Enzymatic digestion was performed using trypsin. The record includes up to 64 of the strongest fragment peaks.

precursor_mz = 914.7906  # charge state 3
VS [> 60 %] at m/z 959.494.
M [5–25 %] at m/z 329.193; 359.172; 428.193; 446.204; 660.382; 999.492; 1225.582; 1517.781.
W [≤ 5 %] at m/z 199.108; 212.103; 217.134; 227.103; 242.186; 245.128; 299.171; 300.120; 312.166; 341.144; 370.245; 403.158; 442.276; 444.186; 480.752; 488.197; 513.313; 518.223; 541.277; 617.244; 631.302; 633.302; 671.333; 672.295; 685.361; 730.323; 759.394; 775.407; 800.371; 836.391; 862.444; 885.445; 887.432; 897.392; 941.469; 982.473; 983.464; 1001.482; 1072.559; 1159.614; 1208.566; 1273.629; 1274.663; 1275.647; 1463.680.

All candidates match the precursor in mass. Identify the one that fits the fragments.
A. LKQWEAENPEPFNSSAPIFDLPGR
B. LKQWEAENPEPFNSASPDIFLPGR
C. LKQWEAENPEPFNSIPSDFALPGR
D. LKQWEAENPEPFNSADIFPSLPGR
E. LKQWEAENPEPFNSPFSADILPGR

Answer: C (LKQWEAENPEPFNSIPSDFALPGR).

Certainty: 99%
Fragment matches: 959.494: y9 | 1225.582: b10 | 329.193: y3 | 660.382: y6 | 999.492: b8 | 359.172: PFN internal | 446.204: PFNS internal | 1517.781: y14 | 862.444: y8 | 1159.614: y11 | 227.103: PE internal | 885.445: b7 | 513.313: y5 | 775.407: y7 | 442.276: y4 | 217.134: PF-CO internal | 245.128: PF internal | 685.361: b5 | 300.120: PSD internal | 1208.566: b10-NH3 | 672.295: PEPFNS internal | 518.223: PSDFA internal | 212.103: NP internal | 312.166: y3-NH3 | 370.245: b3 | 199.108: PE-CO internal | 444.186: QWE internal | 242.186: b2 | 759.394: y14++ | 341.144: ENP internal